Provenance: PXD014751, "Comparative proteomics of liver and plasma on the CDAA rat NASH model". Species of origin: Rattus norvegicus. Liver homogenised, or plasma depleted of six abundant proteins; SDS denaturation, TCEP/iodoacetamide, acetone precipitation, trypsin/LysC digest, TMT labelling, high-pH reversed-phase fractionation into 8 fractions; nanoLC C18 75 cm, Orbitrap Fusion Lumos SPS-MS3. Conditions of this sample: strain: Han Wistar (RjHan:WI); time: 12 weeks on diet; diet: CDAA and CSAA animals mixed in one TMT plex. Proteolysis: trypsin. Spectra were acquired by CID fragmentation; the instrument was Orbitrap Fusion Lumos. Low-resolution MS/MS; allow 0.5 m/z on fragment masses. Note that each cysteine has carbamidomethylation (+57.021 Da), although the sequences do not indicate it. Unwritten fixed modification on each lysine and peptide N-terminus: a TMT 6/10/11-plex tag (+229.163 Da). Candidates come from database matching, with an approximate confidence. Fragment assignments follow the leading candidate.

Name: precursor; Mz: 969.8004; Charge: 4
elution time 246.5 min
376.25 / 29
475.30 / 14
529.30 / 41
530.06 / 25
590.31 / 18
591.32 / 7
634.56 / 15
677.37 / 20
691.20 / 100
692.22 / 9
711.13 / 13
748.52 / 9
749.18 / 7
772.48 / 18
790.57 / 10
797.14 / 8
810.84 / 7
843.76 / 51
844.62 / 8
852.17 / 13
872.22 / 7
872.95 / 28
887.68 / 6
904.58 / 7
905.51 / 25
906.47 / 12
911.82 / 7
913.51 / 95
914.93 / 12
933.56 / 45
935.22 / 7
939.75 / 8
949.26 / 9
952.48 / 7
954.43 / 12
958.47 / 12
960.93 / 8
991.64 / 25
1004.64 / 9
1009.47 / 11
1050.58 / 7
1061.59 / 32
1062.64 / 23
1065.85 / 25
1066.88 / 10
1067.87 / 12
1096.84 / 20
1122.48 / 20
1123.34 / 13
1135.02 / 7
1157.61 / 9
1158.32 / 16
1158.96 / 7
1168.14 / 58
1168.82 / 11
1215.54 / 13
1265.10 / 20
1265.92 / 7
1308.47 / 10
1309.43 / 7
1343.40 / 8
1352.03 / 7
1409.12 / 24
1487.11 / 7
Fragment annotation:
376.25,y1+
475.30,y2+
529.30,b6++
590.31,y3+
591.32,y3+ M+1
634.56,b8++
677.37,y4+
691.20,b9++
772.48,y5-H2O+
790.57,y5+
797.14,b11++
905.51,y6+
906.47,y6+ M+1
1004.64,y7+
1009.47,b15++
1061.59,y8+
1062.64,y8+ M+1
1065.85,b16++
1122.48,b17++
1157.61,y9-NH3+ or b18++
1215.54,b19++
1265.10,b20++
1308.47,b21++
1352.03,b22++
First choice: NSVGLKPIIPDGGYFIIADVSSLGVDLSDVK (secure)
Modified residues: only the fixed ones
Chemical formula: C169[13C]12H294N37[15N]3O52
Error: -4.6 ppm
Intensity explained: 43%
Bond coverage: 19 of 30
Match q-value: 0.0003
Termini: one end was not made by the enzyme
Order not fixed by the main ion series: N1-K6, P7-I8, P10-D11, G12-F15, A18-D19